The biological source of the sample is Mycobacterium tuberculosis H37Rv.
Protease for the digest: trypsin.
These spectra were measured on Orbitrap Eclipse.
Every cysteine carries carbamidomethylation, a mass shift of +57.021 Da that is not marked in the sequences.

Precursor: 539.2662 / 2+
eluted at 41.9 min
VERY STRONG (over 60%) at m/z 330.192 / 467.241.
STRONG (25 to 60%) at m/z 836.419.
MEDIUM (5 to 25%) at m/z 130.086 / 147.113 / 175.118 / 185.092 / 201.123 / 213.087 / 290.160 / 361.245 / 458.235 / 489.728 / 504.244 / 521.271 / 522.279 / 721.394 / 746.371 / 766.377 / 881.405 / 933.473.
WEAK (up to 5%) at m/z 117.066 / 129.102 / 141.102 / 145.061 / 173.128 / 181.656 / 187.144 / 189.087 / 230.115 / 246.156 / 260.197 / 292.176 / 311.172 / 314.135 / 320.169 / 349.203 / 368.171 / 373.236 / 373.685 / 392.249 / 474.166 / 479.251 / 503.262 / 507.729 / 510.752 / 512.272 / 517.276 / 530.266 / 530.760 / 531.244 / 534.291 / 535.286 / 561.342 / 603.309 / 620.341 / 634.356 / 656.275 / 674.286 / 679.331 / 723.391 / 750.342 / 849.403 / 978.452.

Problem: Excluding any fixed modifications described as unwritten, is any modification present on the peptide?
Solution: No, nothing to report.

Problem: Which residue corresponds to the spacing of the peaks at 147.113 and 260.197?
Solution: Gap 113.084: leucine or isoleucine (L/I), residue mass 113.084.

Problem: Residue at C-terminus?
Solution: K, lysine.

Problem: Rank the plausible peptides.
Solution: {"GSPDTCVTIK": "95%"}

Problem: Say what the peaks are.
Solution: 147.113 (y1+), 260.197 (y2+), 361.245 (y3+), 620.341 (y5+), 721.394 (y6+), 836.419 (y7+), 933.473 (y8+), 467.241 (y8++), 510.752 (y9++), 145.061 (b2+), 129.102 (y1-H2O+), 130.086 (y1-NH3+), 458.235 (y8-H2O++), 117.066 (a2+), 530.266 (prec-H2O++), 314.135 (internal PDT), 474.166 (internal PDTC), 674.286 (internal PDTCVT)

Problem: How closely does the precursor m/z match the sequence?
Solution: That is an error of +0.6 ppm, since the calculated m/z is 539.2659.

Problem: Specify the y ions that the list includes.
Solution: y1, y2, y3, y5, y6, y7, y8 and y9.

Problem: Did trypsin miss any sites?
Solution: No missed cleavages.

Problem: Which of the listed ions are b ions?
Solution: b2.